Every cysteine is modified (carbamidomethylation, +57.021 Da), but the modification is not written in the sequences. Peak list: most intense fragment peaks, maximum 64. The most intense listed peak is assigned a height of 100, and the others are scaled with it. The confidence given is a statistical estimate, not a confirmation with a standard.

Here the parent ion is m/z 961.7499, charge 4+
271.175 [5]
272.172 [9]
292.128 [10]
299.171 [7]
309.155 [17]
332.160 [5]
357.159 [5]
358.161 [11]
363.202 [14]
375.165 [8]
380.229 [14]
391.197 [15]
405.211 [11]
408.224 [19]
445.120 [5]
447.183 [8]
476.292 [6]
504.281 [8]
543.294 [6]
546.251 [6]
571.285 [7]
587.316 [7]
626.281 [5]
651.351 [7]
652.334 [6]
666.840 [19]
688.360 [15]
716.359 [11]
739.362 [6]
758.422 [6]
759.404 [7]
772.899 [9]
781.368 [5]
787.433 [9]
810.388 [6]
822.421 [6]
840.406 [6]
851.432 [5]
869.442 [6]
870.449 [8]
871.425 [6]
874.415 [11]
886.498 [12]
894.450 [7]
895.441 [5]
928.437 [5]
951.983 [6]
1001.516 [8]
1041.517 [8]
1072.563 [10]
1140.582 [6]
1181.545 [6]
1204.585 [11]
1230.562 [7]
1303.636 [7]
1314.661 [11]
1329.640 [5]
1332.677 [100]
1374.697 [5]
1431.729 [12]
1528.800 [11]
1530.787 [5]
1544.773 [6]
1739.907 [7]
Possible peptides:
1. VGAYLFVDMAHVAGLVAAGVYPNPVPYADVVTTTTHK: high
Mods: none
Theoretical neutral mass: 3842.9706 Da
Backbone bonds with an ion: 19 of 36
Observed mass: 3842.970 Da
Order taken from the database: V1-Y4, V7-H11, A17-V20, P22-N23, P24-V25, P26-Y27, T33-K37
Fragment assignments:
ion	m/z
internal GAY	292.13
internal VAAG	299.17
internal PNP	309.16
internal PYA	332.16
a4	363.20
internal YPN	375.17
b4	391.20
internal GAYL	405.21
internal PNPV	408.22
b5	504.28
internal PYADV	546.25
y5	587.32
b6	651.35
b12 2+	652.33
y12 2+	666.84
y6	688.36
b14 2+	716.36
b15 2+	772.90
y7	787.43
b16 2+	822.42
y16 2+	870.45
y8	886.50
y17 2+	951.98
y9	1001.52
y10	1072.56
b11	1204.59
b12	1303.64
y12-H2O	1314.66
y12	1332.68
b13	1374.70
b14	1431.73
y14	1528.80
b15	1544.77
y16	1739.91

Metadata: The peptides come from proteins digested with trypsin. Instrument and fragmentation method: Q Exactive, HCD.